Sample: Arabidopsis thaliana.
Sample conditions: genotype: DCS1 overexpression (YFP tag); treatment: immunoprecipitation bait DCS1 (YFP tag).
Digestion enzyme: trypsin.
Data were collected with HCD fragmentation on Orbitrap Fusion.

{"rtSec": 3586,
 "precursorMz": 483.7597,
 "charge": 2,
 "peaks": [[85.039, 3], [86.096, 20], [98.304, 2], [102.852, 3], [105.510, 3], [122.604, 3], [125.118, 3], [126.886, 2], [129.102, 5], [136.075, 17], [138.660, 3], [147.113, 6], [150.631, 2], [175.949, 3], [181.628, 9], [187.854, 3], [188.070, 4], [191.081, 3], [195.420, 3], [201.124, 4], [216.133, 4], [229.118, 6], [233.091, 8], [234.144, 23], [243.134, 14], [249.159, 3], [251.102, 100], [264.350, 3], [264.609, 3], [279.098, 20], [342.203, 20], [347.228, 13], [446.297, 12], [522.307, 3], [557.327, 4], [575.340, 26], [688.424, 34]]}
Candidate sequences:
1. DYIEVISK: near certain
Precursor mass error: -2.2 ppm | Explained intensity: 83% | Peptide ends: one end was not made by the enzyme | Residues the ladder does not order: D1-Y2
Annotated peaks: imm L/I at 86.096, y1-H2O at 129.102, imm Y at 136.075, y1 at 147.113, int(IS) at 201.124, y2-H2O at 216.133, int(EV) at 229.118, y2 at 234.144, int(IE) at 243.134, a2 at 251.102, b2 at 279.098, int(IEV) at 342.203, y3 at 347.228, y4 at 446.297, y5-H2O at 557.327, y5 at 575.340, y6 at 688.424